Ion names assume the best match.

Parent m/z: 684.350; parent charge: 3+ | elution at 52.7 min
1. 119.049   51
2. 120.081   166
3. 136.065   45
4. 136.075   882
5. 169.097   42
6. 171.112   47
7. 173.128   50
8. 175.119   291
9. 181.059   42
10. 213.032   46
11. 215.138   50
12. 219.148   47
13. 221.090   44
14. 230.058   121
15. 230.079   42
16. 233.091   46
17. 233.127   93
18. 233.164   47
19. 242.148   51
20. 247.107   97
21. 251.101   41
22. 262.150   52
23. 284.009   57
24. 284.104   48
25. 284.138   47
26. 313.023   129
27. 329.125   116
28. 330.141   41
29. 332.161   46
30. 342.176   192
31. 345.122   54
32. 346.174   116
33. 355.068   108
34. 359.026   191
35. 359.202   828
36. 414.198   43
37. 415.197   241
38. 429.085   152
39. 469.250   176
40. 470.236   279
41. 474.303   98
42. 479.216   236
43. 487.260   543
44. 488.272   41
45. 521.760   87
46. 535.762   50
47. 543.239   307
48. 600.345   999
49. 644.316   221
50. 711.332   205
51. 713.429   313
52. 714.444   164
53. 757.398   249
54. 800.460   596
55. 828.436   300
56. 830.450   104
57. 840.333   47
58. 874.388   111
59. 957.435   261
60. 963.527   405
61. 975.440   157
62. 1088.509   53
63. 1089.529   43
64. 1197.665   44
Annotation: y5 = 600.345, immonium Y = 136.075, y3 = 359.202, y7 = 800.460, y4 = 487.260, y8 = 963.527, y6 = 713.429, b5 = 543.239, y1 = 175.119, y4-NH3 = 470.236, b9-H2O = 957.435, b7 = 711.332, y3-NH3 = 342.176, y4-H2O = 469.250, b9 = 975.440, b8 = 874.388, y2 = 262.150, IQ internal = 242.148, TL internal = 215.138, a2 = 171.112, YS-H2O internal = 233.091, PAY internal = 332.161, b4 = 414.198, PA internal = 169.097, YS internal = 251.101
Putative IDs: {"PTSQEPAYTLYSLIQPSR": "99%"}
Modified residues: none
Elemental formula: C92H143N23O30
Calculated monoisotopic mass: 2050.0371 Da
Protein match: Natural killer cell receptor 2B4 (CD244, Q9BZW8)

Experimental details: Organism: Homo sapiens. Acquired with HCD fragmentation.